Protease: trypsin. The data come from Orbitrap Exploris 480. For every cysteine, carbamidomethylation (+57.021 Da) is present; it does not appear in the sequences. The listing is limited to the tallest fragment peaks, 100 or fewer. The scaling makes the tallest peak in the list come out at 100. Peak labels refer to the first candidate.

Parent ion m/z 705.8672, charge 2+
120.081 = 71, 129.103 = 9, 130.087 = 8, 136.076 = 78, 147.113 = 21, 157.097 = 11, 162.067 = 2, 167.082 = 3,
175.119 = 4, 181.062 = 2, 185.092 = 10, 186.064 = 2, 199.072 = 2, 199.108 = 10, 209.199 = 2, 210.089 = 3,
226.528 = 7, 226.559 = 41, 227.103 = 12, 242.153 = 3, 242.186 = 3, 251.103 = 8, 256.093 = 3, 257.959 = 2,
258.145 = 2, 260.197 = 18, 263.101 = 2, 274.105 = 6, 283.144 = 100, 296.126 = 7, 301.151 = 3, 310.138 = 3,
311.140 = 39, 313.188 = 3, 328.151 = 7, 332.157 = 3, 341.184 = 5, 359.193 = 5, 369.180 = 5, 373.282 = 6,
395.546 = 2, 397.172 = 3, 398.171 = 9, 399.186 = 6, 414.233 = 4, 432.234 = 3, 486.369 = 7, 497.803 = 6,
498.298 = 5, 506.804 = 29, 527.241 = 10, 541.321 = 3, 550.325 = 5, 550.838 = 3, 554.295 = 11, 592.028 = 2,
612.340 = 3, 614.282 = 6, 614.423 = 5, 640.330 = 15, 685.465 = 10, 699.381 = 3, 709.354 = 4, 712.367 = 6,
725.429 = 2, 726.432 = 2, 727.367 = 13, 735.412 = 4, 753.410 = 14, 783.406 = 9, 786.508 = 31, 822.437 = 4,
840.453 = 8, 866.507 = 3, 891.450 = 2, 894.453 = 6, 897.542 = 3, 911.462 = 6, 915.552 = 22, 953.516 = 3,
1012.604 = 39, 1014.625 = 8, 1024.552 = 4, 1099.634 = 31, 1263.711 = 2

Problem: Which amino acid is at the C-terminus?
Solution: Lysine, written K.

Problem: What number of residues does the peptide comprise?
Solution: It has 13 residues.

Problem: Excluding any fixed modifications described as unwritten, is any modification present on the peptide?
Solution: No, none.

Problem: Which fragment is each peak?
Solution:
147.113	y1+
554.295	y4+
712.367	y6+
783.406	y7+
911.462	y8+
1024.552	y9+
274.105	b3+
129.103	y1-H2O+
130.087	y1-NH3+
199.072	b2-H2O+
256.093	b3-H2O+
369.180	b4-H2O+
258.145	int SGL
313.188	int LQA
120.081	imm F
136.076	imm Y

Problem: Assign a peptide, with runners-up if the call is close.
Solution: ESGLLQAASPFYK
ID confidence: 99%
Competing matches: none in contention
Probable second peptide in the scan: FYSPETAQLILK/2 at m/z 705.39, with y2+ 260.197, b2+ 311.140, y3+ 373.282, b3+ 398.171, y4+ 486.369, y5+ 614.423, y6+ 685.465, y7+ 786.508, y8+ 915.552, y9+ 1012.604, y10+ 1099.634